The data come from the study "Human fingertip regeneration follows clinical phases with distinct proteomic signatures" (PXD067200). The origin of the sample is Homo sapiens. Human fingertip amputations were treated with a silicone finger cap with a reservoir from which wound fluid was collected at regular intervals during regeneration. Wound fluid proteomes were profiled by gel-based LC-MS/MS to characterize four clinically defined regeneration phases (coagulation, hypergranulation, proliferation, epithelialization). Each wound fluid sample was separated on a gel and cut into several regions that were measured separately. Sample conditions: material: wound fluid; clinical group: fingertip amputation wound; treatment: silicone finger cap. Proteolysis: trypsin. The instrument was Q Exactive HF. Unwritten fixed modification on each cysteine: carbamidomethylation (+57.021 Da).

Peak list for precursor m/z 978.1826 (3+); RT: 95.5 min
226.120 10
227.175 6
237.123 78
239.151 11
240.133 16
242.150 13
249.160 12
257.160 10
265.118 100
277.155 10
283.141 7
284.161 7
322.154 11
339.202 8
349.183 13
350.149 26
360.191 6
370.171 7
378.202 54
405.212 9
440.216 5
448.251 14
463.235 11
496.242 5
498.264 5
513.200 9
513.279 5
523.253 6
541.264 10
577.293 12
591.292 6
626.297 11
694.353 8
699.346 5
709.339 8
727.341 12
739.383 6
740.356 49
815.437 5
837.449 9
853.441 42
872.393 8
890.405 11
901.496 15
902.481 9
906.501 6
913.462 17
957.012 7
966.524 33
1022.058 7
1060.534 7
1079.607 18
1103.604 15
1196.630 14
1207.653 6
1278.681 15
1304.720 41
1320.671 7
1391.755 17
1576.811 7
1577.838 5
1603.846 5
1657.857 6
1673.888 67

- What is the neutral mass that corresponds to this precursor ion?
  2931.526 Da, the result of (m/z minus 1.00728) times 3.

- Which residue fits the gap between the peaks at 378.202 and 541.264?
  A residue mass of 163.063, that of tyrosine (Y), matches the observed gap of 163.062.

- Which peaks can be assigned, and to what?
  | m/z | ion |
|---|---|
| 349.18 | y3 +SSR |
| 448.25 | y4 +V |
| 577.29 | y5 +E |
| 740.36 | y6 +Y |
| 853.44 | y7 +I |
| 966.52 | y8 +L |
| 1079.61 | y9 +L |
| 1207.65 | y10 +Q |
| 1304.72 | y11 +P |
| 1391.76 | y12 +S |
| 1576.81 | y14 +GQ |
| 1673.89 | y15 +P |
| 837.45 | y15²⁺ |
| 901.50 | y16²⁺ +K |
| 1022.06 | y18²⁺ +LQ |
| 1103.60 | y19²⁺ +Y |
| 1196.63 | y20²⁺ +W |
| 265.12 | b2 +TY |
| 378.20 | b3 +L |
| 541.26 | b4 +Y |
| 727.34 | b5 +W |
| 890.41 | b6 +Y |
| 957.01 | y17-NH3²⁺ |
| 360.19 | b3-H2O |
| 523.25 | b4-H2O |
| 709.34 | b5-H2O |
| 872.39 | b6-H2O |
| 237.12 | a2 |
| 699.35 | a5 |
| 226.12 | int PQ |
| 227.18 | int LL |
| 242.15 | int LQ |
| 249.16 | int YL-CO |
| 257.16 | int QK |
| 277.16 | int YL |
| 283.14 | int PGQ |
| 322.15 | int YW-CO |
| 339.20 | int PQL |
| 350.15 | int YW |
| 370.17 | int PGQS |
| 405.21 | int YLQ |
| 440.22 | int YLY |
| 463.24 | int LYW |
| 591.29 | int WYLQ |
| 626.30 | int YLYW |

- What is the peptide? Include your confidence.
  TYLYWYLQKPGQSPQLLIYEVSSR
Confidence: very strong, 99%